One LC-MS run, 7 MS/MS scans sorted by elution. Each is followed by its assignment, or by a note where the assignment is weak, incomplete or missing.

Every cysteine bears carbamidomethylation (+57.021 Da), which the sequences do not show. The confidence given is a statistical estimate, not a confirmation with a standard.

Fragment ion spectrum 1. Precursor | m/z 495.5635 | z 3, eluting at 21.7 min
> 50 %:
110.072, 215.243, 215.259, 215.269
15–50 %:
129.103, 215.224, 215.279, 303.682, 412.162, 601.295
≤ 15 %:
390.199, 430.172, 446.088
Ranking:
#1 EYHPDKNPNAGDK (good, 90%)
Fragment ions: y4 (390.20) | y6 (601.30) | b3 (430.17) | y1-H2O (129.10) | b3-H2O (412.16) | imm(H) (110.07)

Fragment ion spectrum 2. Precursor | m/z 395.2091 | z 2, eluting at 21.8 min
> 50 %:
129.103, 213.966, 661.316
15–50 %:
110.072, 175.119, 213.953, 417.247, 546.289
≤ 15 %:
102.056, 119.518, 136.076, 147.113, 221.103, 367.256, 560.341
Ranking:
#1 KDGLGGDK (good, 90%)
Fragment ions: y1 (147.11) | y6 (546.29) | y7 (661.32) | y1-H2O (129.10)

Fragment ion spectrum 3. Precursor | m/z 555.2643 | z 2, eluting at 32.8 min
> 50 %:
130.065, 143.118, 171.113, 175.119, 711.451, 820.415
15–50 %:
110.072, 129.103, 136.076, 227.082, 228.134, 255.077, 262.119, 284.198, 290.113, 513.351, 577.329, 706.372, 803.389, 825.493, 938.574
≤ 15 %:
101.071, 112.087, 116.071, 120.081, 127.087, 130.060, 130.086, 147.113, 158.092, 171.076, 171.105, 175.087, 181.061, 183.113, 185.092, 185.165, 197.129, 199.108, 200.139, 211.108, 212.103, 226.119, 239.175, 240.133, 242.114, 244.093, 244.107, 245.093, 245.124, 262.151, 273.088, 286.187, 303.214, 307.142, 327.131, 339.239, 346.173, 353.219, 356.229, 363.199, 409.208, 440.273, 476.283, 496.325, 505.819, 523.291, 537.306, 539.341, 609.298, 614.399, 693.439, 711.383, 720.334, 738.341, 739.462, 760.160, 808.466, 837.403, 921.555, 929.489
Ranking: unassigned
A peptide near this m/z would explain some peaks: AVLNPTPIKR/2 at m/z 554.85, with b2 (171.11) | y1 (175.12) | b3 (284.20) | y2 (303.21) | y4 (513.35) | y5 (614.40) | y6 (711.45) | y7 (825.49) | y8 (938.57)

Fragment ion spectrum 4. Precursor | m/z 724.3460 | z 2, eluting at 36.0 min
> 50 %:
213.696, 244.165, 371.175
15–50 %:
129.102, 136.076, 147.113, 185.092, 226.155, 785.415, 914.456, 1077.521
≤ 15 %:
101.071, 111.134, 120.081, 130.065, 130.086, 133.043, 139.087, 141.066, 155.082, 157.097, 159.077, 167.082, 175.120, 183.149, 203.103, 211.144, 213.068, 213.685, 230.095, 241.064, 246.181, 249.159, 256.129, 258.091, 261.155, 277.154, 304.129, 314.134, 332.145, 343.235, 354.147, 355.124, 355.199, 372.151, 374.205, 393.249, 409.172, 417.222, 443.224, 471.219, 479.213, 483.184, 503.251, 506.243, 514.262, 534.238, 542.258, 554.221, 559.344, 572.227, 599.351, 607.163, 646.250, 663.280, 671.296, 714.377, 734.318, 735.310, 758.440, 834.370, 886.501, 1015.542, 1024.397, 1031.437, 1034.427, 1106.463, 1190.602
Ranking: unassigned

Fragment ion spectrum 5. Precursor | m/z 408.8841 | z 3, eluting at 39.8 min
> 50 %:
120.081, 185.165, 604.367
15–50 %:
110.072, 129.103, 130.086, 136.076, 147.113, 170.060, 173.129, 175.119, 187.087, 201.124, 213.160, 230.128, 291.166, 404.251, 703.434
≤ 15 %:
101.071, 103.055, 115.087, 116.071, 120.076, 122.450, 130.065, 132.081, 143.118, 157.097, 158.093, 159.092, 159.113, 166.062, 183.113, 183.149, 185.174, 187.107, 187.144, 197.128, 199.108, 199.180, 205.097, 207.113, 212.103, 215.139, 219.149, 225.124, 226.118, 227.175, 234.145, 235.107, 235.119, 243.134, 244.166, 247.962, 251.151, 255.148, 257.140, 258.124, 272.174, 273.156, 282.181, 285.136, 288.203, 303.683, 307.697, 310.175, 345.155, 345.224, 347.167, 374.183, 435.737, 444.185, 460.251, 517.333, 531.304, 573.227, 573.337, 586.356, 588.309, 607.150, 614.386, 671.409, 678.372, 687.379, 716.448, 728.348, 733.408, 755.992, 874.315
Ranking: unknown

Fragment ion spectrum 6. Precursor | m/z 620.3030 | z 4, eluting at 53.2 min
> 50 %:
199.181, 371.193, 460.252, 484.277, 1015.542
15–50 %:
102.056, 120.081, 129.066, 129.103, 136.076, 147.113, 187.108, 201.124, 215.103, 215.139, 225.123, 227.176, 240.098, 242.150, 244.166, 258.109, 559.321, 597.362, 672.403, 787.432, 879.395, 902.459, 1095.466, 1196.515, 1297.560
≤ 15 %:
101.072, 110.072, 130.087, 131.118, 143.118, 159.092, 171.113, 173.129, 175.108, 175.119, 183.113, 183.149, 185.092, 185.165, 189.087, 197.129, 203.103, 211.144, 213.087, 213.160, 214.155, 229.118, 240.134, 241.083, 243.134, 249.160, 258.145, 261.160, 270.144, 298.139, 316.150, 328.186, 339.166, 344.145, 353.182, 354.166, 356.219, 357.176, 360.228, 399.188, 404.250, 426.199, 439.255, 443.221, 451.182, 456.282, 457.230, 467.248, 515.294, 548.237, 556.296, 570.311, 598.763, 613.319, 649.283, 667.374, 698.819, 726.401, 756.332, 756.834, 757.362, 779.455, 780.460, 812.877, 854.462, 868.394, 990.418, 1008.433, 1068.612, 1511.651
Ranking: no reliable match

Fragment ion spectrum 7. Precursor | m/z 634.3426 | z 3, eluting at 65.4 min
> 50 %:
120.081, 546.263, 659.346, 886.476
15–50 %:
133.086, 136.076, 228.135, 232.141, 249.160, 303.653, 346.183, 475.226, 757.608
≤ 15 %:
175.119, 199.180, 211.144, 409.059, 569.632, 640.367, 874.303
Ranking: unknown

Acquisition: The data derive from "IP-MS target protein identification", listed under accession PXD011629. Conditions of this sample: material: SDS-PAGE gel band of immunoprecipitate; treatment: immunoprecipitation with monoclonal antibody; extract: antibody pull-down, in-gel digest. Proteins were proteolysed with trypsin. Fragmentation was done with HCD.